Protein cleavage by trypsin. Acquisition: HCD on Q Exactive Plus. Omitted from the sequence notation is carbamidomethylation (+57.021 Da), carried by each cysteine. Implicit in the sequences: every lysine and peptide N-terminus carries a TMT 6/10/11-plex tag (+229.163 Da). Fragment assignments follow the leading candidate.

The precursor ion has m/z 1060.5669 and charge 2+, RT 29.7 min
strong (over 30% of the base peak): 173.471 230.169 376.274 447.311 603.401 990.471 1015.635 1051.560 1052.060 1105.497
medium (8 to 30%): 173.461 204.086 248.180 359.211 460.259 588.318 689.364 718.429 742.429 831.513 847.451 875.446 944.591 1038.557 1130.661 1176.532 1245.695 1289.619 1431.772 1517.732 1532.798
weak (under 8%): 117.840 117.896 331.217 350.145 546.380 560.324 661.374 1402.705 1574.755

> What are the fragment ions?
376.274  y1 +K
447.311  y2 +A
546.380  y3 +V
603.401  y4 +G
718.429  y5 +D
831.513  y6 +L
944.591  y7 +L
1015.635  y8 +A
1130.661  y9 +D
1245.695  y10 +D
1431.772  y11 +W
1532.798  y12 +T
359.211  b1 +E
460.259  b2 +T
588.318  b3 +Q
689.364  b4 +T
875.446  b5 +W
990.471  b6 +D
1105.497  b7 +D
1176.532  b8 +A
1289.619  b9 +L
1402.705  b10 +L
1517.732  b11 +D
1574.755  b12 +G
331.217  a1
560.324  a3
661.374  a4
847.451  a5
1051.560  p-H2O++
1052.060  p-NH3++
230.169  cleaved tag

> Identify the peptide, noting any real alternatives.
ETQTWDDALLDGVAK
P(correct): 0.99
Runners-up: none found

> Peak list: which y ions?
y1, y2, y3, y4, y5, y6, y7, y8, y9, y10, y11 and y12.

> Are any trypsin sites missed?
No missed cleavages.

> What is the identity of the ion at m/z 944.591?
m/z 944.591 = y7; the last 7 residues (LLDGVAK), charge 1+.

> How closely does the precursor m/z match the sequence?
The m/z calculates to 1060.5674, so the error is -0.5 ppm.